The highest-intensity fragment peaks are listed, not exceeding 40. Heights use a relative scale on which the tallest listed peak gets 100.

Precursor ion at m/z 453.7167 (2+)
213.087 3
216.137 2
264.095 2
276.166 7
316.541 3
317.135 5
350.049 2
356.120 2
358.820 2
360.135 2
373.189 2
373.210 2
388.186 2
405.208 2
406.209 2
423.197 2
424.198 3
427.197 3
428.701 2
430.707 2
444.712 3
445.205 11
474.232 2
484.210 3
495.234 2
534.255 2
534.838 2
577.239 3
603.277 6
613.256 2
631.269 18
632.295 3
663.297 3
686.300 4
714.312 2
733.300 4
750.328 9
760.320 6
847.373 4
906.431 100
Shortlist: {"RSEEETR": "confident, 99%"}
Modified residues: none
Elemental formula: C34H59N13O16
Calculated mass: 905.4203 Da
Precursor error: -1.6 ppm
Intensity explained: 74%
Bond coverage: 5 of 6
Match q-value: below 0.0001
Source protein: Methyl-accepting chemotaxis protein (CCNA_02940, A0A0H3CDH7)
Protein's organism: Caulobacter vibrioides
Observed mass: 905.419 Da
Peak annotations: 276.166 y2, 405.208 y3, 534.255 y4, 663.297 y5, 750.328 y6, 373.189 b3, 631.269 b5, 388.186 y3-NH3, 733.300 y6-NH3, 484.210 b4-H2O, 613.256 b5-H2O, 714.312 b6-H2O, 603.277 a5, 444.712 prec-H2O++, 445.205 prec-NH3++, 906.431 prec

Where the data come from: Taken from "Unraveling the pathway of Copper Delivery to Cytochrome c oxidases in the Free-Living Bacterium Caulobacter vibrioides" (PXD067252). The sample was prepared from Caulobacter vibrioides NA1000. Experimental condition: strain: NA1000; material: whole cells. Digestion protease: trypsin. What were the spectra measured on? timsTOF Pro.